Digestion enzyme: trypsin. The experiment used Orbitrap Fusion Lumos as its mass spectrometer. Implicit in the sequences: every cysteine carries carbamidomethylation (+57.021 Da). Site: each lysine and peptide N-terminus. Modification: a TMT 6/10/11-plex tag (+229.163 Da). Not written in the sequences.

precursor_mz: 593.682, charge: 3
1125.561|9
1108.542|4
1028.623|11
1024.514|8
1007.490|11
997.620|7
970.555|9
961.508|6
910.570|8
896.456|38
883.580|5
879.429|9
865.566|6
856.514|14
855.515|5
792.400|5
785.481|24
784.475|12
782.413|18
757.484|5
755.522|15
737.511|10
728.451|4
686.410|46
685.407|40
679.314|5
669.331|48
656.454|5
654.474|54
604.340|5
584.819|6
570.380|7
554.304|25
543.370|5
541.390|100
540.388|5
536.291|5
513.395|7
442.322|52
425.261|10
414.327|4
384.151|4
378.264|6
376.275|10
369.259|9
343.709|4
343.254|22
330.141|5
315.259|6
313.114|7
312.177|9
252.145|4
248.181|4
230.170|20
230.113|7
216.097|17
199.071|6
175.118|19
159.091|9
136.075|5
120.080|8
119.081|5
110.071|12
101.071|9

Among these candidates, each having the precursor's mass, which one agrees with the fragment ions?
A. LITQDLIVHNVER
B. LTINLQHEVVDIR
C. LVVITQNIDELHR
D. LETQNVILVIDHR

Choice C, LVVITQNIDELHR. The counts of b and y ions that match are 2 for A, 2 for B, 16 for C and 3 for D.

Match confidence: near certain
Peaks accounted for: imm Q = 101.071 | imm H = 110.071 | y1 = 175.118 | int(TQ) = 230.113 | tag ion = 230.170 | y2 = 312.177 | a1 = 315.259 | b1 = 343.254 | a2 = 414.327 | y3 = 425.261 | b2 = 442.322 | a3 = 513.395 | y4-H2O = 536.291 | b3 = 541.390 | y4 = 554.304 | b4 = 654.474 | y5 = 669.331 | b5-H2O = 737.511 | b5 = 755.522 | y6 = 782.413 | b6-H2O = 865.566 | y7-NH3 = 879.429 | b6 = 883.580 | y7 = 896.456 | b7 = 997.620 | y8-NH3 = 1007.490 | y8 = 1024.514 | y9-NH3 = 1108.542 | y9 = 1125.561